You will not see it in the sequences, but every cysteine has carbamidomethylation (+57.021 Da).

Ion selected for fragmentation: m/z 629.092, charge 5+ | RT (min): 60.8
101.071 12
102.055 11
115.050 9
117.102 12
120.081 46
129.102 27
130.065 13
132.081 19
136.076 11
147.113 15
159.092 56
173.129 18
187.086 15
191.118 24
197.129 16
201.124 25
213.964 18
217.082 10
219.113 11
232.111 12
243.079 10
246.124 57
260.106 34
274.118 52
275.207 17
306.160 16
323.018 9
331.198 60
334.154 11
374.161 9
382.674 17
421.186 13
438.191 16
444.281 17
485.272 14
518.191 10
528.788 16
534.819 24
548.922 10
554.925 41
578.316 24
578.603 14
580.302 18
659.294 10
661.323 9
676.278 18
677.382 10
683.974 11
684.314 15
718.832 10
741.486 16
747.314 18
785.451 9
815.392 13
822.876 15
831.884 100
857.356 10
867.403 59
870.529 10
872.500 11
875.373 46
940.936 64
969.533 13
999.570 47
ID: TDKDSEAQISWFAPEDHGYGTEVSSEKK (high, 99%)
PTMs: none
Calculated monoisotopic mass: 3140.4211 Da
Explained intensity: 60%
Bonds covered: 14 of 27
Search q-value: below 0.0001
Source protein: ATP-dependent DNA/RNA helicase DHX36 (Dhx36, Q8VHK9)
Protein positions: 99-126
Measured neutral mass: 3140.424 Da
Order not shown by the fragments: T1-D2, K3-S5, I9-W11, P14-E15, H17-E22, S24-E26
Interpreted peaks: 147.11 y(1), 275.21 y(2), 578.32 y(5), 677.38 y(6), 661.32 y(12)^2+, 718.83 y(13)^2+, 831.88 y(15)^2+, 554.93 y(15)^3+, 867.40 y(16)^2+, 578.60 y(16)^3+, 940.94 y(17)^2+, 217.08 b(2), 274.12 b(5)^2+, 676.28 b(6), 747.31 b(7), 374.16 b(7)^2+, 875.37 b(8), 438.19 b(8)^2+, 129.10 y(1)-H2O, 822.88 y(15)-H2O^2+, 857.36 b(8)-H2O, 173.13 IS-CO internal, 191.12 FA-CO internal, 201.12 IS internal, 219.11 FA internal, 306.16 WF-CO internal, 334.15 WF internal, 421.19 SWF internal, 101.07 immonium Q, 102.06 immonium E, 120.08 immonium F, 136.08 immonium Y, 159.09 immonium W

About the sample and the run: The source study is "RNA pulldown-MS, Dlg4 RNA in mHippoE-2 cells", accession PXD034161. The sample comes from Mus musculus. Sample details: strain: mHippoE-2; material: hippocampal cell line lysate; extract: RNA pulldown, streptavidin-agarose, biotin elution. Peptides were generated by digestion with trypsin. The experiment used Q Exactive HF as its mass spectrometer.